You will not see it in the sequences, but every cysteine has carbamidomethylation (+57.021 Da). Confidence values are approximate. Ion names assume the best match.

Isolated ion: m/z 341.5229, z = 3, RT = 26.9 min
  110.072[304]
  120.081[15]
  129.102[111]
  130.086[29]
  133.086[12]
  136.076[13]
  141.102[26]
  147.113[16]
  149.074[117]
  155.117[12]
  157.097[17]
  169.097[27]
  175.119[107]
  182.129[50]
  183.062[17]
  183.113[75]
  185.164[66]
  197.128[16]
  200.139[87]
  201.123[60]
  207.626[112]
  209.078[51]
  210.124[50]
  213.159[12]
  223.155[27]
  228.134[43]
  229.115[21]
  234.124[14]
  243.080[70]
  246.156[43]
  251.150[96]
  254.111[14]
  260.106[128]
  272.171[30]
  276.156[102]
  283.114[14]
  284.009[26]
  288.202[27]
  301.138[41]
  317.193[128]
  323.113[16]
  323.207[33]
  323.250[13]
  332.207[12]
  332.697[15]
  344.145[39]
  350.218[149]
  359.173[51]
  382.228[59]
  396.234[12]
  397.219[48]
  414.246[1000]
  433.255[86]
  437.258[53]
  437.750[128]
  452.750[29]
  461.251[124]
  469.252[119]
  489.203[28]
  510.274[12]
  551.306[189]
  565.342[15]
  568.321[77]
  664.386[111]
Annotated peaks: 175.119 y1 +R; 246.156 y2 +A; 317.193 y3 +A; 414.246 y4 +P; 207.626 y4^2; 551.306 y5 +H; 276.156 y5^2; 664.386 y6 +L; 332.697 y6^2; 382.228 y7^2 +V; 260.106 b2 +MQ; 359.173 b3 +V; 396.234 y4-H2O; 397.219 y4-NH3; 437.750 y8-NH3^2; 243.080 b2-NH3; 141.102 internal PA-CO; 169.097 internal PA; 185.164 internal VL-CO; 200.139 internal QV-CO; 213.159 internal VL; 223.155 internal LH-CO; 228.134 internal QV; 251.150 internal LH; 350.218 internal VLH; 110.072 immonium H
Peptide: MQVLHPAAR 0.99
Mass error: -2.2 ppm
Backbone bonds with an ion: 7 of 8
Organism: Homo sapiens
Measured neutral mass: 1021.547 Da
Residues the ladder does not order: M1-Q2

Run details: Taxon: Homo sapiens. Fragmentation | HCD.